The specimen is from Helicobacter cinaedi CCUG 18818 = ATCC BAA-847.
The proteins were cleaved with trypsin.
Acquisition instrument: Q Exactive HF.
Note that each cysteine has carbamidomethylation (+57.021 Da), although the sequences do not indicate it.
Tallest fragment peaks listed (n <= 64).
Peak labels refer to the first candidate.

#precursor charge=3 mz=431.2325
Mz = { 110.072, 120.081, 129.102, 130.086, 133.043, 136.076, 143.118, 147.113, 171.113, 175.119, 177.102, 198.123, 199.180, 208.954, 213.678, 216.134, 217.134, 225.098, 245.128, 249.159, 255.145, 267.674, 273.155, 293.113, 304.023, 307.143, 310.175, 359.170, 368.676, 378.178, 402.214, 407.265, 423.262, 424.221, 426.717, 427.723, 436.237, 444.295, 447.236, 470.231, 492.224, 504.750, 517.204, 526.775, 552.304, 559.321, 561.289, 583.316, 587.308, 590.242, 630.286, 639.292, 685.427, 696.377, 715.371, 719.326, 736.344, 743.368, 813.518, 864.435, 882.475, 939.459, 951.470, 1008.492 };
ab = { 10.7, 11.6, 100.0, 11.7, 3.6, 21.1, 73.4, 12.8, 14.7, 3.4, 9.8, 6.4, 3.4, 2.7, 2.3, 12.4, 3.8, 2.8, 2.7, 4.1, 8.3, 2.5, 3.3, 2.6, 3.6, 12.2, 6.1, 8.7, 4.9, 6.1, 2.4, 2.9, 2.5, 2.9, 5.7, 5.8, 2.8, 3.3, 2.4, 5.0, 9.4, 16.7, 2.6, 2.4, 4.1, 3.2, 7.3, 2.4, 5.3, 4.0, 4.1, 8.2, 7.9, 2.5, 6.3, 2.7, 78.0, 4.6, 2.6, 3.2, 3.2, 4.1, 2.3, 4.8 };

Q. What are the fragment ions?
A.
147.113	y1+ +K
307.143	y2+ +C
378.178	y3+ +A
492.224	y4+ +N
639.292	y5+ +F
736.344	y6+ +P
368.676	y6++
864.435	y7+ +K
951.470	y8+ +S
1008.492	y9+ +G
504.750	y9++
561.289	y10++ +I
171.113	b2+ +GI
129.102	y1-H2O+
130.086	y1-NH3+
143.118	a2+
198.123	SK-H2O internal
216.134	SK internal
217.134	PF-CO internal
245.128	PF internal
255.145	GSK-H2O internal
273.155	GSK internal
359.170	PFN internal
590.242	PFNAC internal
120.081	immonium F
133.043	immonium C(cam)

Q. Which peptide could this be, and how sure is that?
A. GIIGSKPFNACK (confidence 0.99)

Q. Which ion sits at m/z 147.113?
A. Peak at m/z 147.113, assigned y1+: the last residue (K), charge 1+.

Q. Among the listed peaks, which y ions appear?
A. y1, y2, y3, y4, y5, y6, y7, y8, y9 and y10.

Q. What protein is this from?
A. Inner membrane protein (HCBAA847_0904, A0AAI8QGN6), residues 157 to 168.

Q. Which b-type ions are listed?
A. b2.